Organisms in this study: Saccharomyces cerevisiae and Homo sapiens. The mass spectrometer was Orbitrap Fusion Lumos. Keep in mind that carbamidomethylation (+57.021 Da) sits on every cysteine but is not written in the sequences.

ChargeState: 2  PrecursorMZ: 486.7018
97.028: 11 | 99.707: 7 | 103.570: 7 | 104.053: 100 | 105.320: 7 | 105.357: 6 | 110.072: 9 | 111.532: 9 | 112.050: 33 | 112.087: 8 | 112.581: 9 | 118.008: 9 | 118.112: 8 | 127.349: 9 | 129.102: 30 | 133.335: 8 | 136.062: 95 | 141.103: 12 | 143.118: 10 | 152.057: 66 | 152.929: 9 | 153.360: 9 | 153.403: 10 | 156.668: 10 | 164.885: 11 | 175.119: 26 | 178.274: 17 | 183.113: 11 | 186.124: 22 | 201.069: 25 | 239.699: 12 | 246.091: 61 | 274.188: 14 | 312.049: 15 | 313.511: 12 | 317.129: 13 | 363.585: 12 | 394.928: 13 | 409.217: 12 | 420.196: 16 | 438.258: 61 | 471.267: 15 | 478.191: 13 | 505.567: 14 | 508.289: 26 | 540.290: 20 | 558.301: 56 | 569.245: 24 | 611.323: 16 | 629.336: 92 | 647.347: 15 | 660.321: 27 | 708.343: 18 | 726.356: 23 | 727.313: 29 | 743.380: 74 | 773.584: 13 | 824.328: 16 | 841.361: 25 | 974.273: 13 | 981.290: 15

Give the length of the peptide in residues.
It has 8 residues.

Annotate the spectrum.
104.05 [imm M], 112.09 [imm R-NH3], 175.12 [y1], 246.09 [b2], 317.13 [b3], 471.27 [y4-H3PO4], 478.19 [precursor-NH3++], 558.30 [y5-H3PO4], 569.25 [y4], 629.34 [y6-H3PO4], 727.31 [y6], 743.38 [y7-H3PO4], 824.33 [y7-NH3], 841.36 [y7]

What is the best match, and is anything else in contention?
MNASS(+79.97)NLR [confident]

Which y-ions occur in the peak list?
y1, y4, y6 and y7.

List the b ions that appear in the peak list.
b2 and b3.

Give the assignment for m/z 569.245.
At m/z 569.245: y4, corresponding to the last 4 residues (SNLR), charge 1+.